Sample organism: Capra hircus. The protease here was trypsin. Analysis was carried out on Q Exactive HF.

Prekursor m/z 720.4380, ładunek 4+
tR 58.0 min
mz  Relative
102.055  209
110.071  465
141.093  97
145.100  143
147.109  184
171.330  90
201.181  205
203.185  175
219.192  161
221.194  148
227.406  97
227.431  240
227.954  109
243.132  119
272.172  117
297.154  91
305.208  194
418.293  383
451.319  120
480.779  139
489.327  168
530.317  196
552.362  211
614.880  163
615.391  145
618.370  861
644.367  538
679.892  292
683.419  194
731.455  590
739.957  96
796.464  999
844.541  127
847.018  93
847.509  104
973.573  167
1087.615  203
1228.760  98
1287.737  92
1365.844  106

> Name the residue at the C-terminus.
It is arginine (R).

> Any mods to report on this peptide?
Yes, namely an iTRAQ 8-plex tag on the N-terminus and an iTRAQ 8-plex tag on K13.

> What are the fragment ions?
796.46 -> y7+, 618.37 -> b3+, 731.46 -> b4+, 110.07 -> Imm-H, 418.29 -> b1+, 102.06 -> Imm-E, 1087.62 -> b7+, 683.42 -> y9++, 305.21 -> intact tag, 489.33 -> b2+, 973.57 -> b6+, 614.88 -> y8++, 844.54 -> b5+, 243.13 -> internal-EL, 272.17 -> y2+, 1365.84 -> y9+, 1228.76 -> y8+, 739.96 -> y10++, 847.02 -> y12++, 1287.74 -> b9+

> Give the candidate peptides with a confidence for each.
* (+304.21)-IAELLENVTLIHK(+304.21)PVSLQPR 0.99

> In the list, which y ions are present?
y2, y7, y8, y9, y10 and y12.

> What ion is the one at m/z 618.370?
The peak at m/z 618.370 comes from b3+, that is, the first 3 residues (IAE), charge 1+.